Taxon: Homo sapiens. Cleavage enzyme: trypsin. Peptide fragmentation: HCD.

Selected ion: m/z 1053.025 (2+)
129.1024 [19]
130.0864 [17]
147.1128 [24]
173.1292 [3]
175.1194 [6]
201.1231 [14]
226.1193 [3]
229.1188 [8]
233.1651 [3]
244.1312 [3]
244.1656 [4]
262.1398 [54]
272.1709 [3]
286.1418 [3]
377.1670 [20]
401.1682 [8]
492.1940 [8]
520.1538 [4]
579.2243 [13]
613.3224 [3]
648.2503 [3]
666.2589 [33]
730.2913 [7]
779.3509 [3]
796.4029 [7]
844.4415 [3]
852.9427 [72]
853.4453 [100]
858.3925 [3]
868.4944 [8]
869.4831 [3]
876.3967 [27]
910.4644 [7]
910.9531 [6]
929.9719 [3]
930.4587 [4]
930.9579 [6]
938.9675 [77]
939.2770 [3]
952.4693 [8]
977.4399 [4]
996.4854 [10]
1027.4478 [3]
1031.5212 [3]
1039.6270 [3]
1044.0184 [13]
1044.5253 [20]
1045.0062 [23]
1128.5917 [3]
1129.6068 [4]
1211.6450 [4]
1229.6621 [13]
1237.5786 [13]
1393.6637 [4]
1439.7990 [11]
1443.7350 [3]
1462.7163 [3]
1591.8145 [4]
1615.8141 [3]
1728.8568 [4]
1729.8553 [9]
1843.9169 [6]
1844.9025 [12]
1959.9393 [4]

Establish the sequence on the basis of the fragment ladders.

Given a precursor m/z of 1053.025 and a charge of 2+, the neutral mass equals 2104.035 Da.

y series, reading in from the C-terminus, initial value water plus a proton (19.018):
y1 147.1128: +128.0950 = K
y2 262.1398: +115.0270 = D
y3 377.1670: +115.0272 = D
y4 492.1940: +115.0270 = D
y5 579.2243: +87.0303 = S
y6 666.2589: +87.0346 = S
y7 779.3509: +113.0920 = L/I
y8 876.3967: +97.0458 = P
y9 977.4399: +101.0432 = T
y? 1393.6637: +416.2238 = a gap that this step does not resolve
y? 1591.8145: +198.1508 = maybe V + V
From the final y ion to the full peptide (MH+): 513.23 = a gap that this step does not resolve

b ions read from the N-terminal end; the starting point is a proton (1.007):
b2 229.1188: +228.1115 = a gap that may be D + L/I, or E + V, or M + P (this step gives no order)
b3 286.1418: +57.0230 = G
b4 401.1682: +115.0264 = maybe D
b6 613.3224: +212.1542 = a gap that may be L/I + V (this step gives no order)
b8 868.4944: +255.1720 = a gap that may be R + V (this step gives no order)
b10 1128.5917: +260.0973 = a gap that may be E + M, or P + Y (this step gives no order)
b? 1728.8568: +600.2651 = a gap that this step does not resolve
The whole peptide (MH+ - H2O) lies 358.18 above the last b ion, matching a gap that this step does not resolve

Across the two ladders, b 401.1682 to the complement of y 1591.8145: 113.07 = L/I
Across the two ladders, b 613.3224 to the complement of y 1591.8145: 99.09 = V
Across the two ladders, b 613.3224 to the complement of y 1393.6637: 99.06 = V
Across the two ladders, b 868.4944 to the complement of y 1393.6637: 156.11 = R

That gives [228.1115 Da]G[115.0264 Da]LVVR[260.0973 Da]TPLSSDDDK; these steps do not settle the rest. Any L could be I.

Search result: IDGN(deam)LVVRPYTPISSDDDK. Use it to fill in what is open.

ID accounts for the 228.1115 gap (calc. 228.111).
N(deam) accounts for the 115.0264 gap (calc. 115.027).
PY accounts for the 260.0973 gap (calc. 260.116).
Calculated mass 2104.032 Da; observed 2104.035 Da.

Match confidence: 99%
Peaks accounted for: y1-H2O 129.1024, y1-NH3 130.0864, y1 147.1128, a2 201.1231, b2 229.1188, y2-H2O 244.1312, y2 262.1398, b3 286.1418, y3 377.1670, b4 401.1682, y4 492.1940, y5 579.2243, b6 613.3224, y6-H2O 648.2503, y6 666.2589, y7 779.3509, y14++ 796.4029, y15-NH3++ 844.4415, y15++ 852.9427, y15++ isotope 853.4453, y8-H2O 858.3925, b8 868.4944, y8 876.3967, y16++ 910.4644, y17-H2O++ 929.9719, y17-NH3++ 930.4587, y17-NH3++ isotope 930.9579, y17++ 938.9675, y9 977.4399, y18++ 996.4854, prec-H2O++ 1044.0184, prec-NH3++ 1044.5253, b10 1128.5917, b11-H2O 1211.6450, b11 1229.6621, y11 1237.5786, y12 1393.6637, b13 1439.7990, y14 1591.8145, b16 1728.8568, b17 1843.9169